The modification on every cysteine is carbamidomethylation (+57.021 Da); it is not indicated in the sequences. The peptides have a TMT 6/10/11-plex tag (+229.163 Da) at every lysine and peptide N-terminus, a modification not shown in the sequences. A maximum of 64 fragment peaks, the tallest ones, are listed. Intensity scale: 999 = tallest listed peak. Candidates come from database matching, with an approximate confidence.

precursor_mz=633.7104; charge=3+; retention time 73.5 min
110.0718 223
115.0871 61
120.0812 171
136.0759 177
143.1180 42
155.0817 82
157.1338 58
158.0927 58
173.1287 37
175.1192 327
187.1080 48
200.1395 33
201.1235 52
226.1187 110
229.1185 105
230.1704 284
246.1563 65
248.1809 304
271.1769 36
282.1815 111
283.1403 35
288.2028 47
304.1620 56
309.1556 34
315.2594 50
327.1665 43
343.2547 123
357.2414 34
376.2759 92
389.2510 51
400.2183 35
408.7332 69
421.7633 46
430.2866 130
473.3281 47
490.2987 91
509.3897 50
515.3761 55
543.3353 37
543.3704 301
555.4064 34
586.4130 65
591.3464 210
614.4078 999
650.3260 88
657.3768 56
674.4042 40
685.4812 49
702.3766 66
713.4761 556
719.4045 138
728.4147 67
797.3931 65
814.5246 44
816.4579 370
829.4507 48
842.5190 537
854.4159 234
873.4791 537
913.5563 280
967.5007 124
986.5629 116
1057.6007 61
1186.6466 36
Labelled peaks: [(175.1192, "y(1) +R"), (288.2028, "y(2) +I"), (389.2510, "y(3) +T"), (490.2987, "y(4) +T"), (591.3464, "y(5) +T"), (719.4045, "y(6) +Q"), (816.4579, "y(7) +P"), (408.7332, "y(7)++"), (873.4791, "y(8) +G"), (986.5629, "y(9) +I"), (1057.6007, "y(10) +A"), (1186.6466, "y(11) +E"), (343.2547, "b(1) +L"), (430.2866, "b(2) +S"), (543.3704, "b(3) +L"), (614.4078, "b(4) +A"), (713.4761, "b(5) +V"), (842.5190, "b(6) +E"), (913.5563, "b(7) +A"), (158.0927, "y(1)-NH3"), (271.1769, "y(2)-NH3"), (702.3766, "y(6)-NH3"), (400.2183, "y(7)-NH3++"), (315.2594, "a(1)"), (515.3761, "a(3)"), (586.4130, "a(4)"), (685.4812, "a(5)"), (814.5246, "a(6)"), (155.0817, "internal GP"), (173.1287, "internal SL-CO"), (201.1235, "internal SL"), (226.1187, "internal PQ"), (229.1185, "internal VE"), (283.1403, "internal GPQ"), (309.1556, "internal PQT-H2O"), (327.1665, "internal PQT"), (230.1704, "whole tag")]
Rank 1: LSLAVEAIGPQTTTIR
ID confidence: confident, 99%
Modifications: only the fixed ones
Calculated monoisotopic mass: 1898.1040 Da
Precursor mass error: +2.8 ppm
Share of listed intensity explained: 72%
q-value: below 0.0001
Observed mass: 1898.109 Da
Stretches of unproven order: none

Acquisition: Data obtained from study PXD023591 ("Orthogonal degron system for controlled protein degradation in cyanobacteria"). The sample derives from Synechococcus elongatus PCC 7942 = FACHB-805. The sample: strain: PCC 7942; method: TMT labelling, nanoLC-MS/MS Q Exactive HF-X, HCD DDA; mixed conditions: uninduced, 2 h induced, 4 h induced degron system (3 replicates each). Digestion was done with trypsin.